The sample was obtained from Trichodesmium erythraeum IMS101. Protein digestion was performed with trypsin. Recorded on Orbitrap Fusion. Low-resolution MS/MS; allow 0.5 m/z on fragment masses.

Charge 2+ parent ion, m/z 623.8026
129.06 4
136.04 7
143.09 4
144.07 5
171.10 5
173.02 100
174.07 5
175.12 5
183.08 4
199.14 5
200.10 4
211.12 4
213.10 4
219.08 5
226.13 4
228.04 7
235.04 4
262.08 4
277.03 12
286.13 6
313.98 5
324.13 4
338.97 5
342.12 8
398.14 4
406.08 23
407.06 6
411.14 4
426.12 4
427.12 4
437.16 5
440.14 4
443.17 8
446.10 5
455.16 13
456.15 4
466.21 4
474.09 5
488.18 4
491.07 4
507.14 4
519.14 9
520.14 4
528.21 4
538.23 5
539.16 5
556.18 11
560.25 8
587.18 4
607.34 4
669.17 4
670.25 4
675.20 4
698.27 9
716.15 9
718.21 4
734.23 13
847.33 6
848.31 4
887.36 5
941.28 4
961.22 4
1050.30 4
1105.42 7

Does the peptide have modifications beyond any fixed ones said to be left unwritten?
Yes. The peptide carries the following: oxidation on M1.

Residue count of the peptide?
12 residues in total.

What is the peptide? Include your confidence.
M[Oxidation]EELTGGLNLPG
Confidence: almost certain, 99%

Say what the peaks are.
173.02 [y2], 277.03 [b2], 286.13 [y3], 406.08 [b3], 407.06 [b3 iso1], 519.14 [b4], 520.14 [b4 iso1], 716.15 [b7-H2O], 734.23 [b7], 847.33 [b8], 848.31 [b8 iso1]